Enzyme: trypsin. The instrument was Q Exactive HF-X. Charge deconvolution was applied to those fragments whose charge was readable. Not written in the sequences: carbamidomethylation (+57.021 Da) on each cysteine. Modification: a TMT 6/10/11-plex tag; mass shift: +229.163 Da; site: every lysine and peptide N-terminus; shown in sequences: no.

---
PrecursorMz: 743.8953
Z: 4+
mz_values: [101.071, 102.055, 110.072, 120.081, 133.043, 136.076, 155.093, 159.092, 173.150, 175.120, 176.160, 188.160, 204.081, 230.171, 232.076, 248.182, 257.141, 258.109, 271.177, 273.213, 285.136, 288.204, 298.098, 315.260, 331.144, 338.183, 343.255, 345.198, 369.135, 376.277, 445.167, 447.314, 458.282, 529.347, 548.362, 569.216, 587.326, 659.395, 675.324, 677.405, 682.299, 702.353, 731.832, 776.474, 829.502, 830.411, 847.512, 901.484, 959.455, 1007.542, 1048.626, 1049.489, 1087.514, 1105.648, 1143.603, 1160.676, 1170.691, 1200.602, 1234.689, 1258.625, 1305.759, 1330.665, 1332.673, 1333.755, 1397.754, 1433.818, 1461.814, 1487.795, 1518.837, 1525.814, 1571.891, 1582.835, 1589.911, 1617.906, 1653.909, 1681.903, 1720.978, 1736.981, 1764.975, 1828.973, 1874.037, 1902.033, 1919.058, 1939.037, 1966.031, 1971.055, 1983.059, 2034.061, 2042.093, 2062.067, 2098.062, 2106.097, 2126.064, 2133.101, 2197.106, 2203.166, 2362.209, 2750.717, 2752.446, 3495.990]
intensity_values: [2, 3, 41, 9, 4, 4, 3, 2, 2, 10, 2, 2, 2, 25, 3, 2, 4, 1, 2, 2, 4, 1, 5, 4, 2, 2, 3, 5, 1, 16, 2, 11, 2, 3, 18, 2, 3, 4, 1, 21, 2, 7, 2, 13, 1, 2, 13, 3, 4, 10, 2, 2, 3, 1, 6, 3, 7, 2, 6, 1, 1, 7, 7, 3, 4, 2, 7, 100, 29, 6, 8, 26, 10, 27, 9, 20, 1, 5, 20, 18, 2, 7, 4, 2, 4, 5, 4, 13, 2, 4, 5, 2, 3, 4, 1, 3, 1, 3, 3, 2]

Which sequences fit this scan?
#1 LM(ox)NSKGEYQGVFHCAVETAK 99%

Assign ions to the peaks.
  101.071 Imm-Q
  102.055 Imm-E
  110.072 Imm-H
  120.081 Imm-F
  133.043 Imm-C(cam)
  136.076 Imm-Y
  230.171 tag ion
  315.260 a1
  331.144 int CAV
  343.255 b1
  369.135 int HCA
  376.277 y1
  445.167 int FHC
  447.314 y2
  548.362 y3
  659.395 y4-H2O
  677.405 y4
  776.474 y5
  829.502 y6-H2O
  847.512 y6
  1007.542 y7
  1048.626 b5
  1105.648 b6
  1170.691 b7-CH4SO
  1234.689 b7
  1333.755 b8-CH4SO
  1397.754 b8
  1461.814 b9-CH4SO
  1518.837 b10-CH4SO
  1525.814 b9
  1582.835 b10
  1617.906 b11-CH4SO
  1653.909 a11
  1681.903 b11
  1764.975 b12-CH4SO
  1828.973 b12
  1902.033 b13-CH4SO
  1966.031 b13
  2062.067 b14-CH4SO
  2098.062 a14
  2126.064 b14
  2133.101 b15-CH4SO
  2197.106 b15

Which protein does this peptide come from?
Mitochondrial dicarboxylate carrier (SLC25A10, Q9UBX3), residues 227 to 246.

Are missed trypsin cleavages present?
1 skipped, after K5.

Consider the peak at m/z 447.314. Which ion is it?
Peak at m/z 447.314, assigned y2: the last 2 residues (AK), charge 1+.

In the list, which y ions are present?
y1, y2, y3, y4, y5, y6 and y7.